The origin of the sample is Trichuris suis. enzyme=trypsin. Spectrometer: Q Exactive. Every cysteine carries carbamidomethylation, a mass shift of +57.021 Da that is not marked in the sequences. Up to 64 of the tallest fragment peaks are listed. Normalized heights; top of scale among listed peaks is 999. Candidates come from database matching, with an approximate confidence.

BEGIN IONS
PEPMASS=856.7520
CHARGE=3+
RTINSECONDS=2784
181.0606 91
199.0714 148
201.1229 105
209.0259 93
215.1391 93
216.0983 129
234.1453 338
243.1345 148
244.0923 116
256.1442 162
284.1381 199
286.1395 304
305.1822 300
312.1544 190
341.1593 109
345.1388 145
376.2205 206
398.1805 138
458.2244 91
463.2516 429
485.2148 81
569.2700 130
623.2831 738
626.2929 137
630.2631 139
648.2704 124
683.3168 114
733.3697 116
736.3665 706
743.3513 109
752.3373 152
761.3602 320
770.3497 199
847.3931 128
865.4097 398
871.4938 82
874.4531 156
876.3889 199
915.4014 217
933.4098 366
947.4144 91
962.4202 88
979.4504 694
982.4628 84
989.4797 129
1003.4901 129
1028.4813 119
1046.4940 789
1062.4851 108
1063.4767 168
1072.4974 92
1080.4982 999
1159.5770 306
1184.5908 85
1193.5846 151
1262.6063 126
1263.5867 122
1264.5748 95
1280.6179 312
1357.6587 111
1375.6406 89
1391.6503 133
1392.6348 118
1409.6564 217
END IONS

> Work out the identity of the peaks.
m/z 234.15: y2 +SK
m/z 305.18: y3 +A
m/z 376.22: y4 +A
m/z 463.25: y5 +S
m/z 623.28: y6 +C
m/z 736.37: y7 +L
m/z 865.41: y8 +E
m/z 979.45: y9 +N
m/z 1080.50: y10 +T
m/z 1193.58: y11 +L
m/z 1280.62: y12 +S
m/z 1409.66: y13 +E
m/z 286.14: b3 +VAD
m/z 569.27: b5 +PW
m/z 626.29: b6 +G
m/z 683.32: b7 +G
m/z 770.35: b8 +S
m/z 933.41: b9 +Y
m/z 1046.49: b10 +L
m/z 1159.58: b11 +I
m/z 1375.64: b13 +ES
m/z 847.39: y8-H2O
m/z 962.42: y9-NH3
m/z 1062.49: y10-H2O
m/z 1063.48: y10-NH3
m/z 1262.61: y12-H2O
m/z 1263.59: y12-NH3
m/z 1391.65: y13-H2O
m/z 1392.63: y13-NH3
m/z 752.34: b8-H2O
m/z 915.40: b9-H2O
m/z 1028.48: b10-H2O
m/z 201.12: SL internal
m/z 215.14: LT internal
m/z 216.10: TN internal
m/z 243.13: IE internal
m/z 244.09: NE internal
m/z 256.14: PW-CO internal
m/z 284.14: PW internal
m/z 341.16: PWG internal
m/z 345.14: TNE internal
m/z 398.18: PWGG internal
m/z 458.22: LTNE internal
m/z 485.21: PWGGS internal

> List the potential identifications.
VADPWGGSYLIESLTNELCSAASK, probability 0.99

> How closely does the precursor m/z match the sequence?
The calculated value is m/z 856.7477, and the resulting error is +5.0 ppm.